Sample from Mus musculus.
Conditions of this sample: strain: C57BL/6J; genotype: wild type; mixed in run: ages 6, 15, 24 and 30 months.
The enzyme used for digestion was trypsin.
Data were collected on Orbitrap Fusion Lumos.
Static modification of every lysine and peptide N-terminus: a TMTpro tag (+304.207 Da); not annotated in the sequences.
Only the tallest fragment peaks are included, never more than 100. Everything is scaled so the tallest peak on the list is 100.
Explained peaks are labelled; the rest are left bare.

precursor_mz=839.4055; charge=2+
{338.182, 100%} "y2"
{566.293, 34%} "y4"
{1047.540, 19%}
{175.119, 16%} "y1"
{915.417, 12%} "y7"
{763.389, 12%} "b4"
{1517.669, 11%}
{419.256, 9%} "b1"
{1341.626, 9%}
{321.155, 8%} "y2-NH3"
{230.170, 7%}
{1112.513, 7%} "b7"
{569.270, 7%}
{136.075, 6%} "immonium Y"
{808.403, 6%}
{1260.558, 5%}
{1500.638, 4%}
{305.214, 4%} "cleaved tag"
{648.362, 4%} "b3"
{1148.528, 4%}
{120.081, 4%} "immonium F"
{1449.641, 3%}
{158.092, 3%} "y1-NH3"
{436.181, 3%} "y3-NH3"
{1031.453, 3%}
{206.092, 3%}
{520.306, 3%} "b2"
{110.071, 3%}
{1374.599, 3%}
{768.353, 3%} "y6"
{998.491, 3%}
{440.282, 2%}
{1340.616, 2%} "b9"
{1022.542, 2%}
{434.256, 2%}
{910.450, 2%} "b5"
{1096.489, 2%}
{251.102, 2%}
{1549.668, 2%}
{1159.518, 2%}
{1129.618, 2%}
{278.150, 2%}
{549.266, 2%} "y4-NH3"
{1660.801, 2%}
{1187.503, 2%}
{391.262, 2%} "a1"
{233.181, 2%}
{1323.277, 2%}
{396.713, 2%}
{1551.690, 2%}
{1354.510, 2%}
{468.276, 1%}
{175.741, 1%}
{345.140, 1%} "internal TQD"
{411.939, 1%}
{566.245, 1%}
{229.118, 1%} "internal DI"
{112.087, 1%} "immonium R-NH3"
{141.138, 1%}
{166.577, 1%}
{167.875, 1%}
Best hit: NTQDFSDIN(deam)YR, 99%
Formula: C66[13C]7H109N17[15N]2O26 | Calculated mass: 1676.7967 Da | Intensity explained: 65% | Neutral mass: 1676.796 Da | Residues whose order the peaks leave open: S6-D7, I8-N9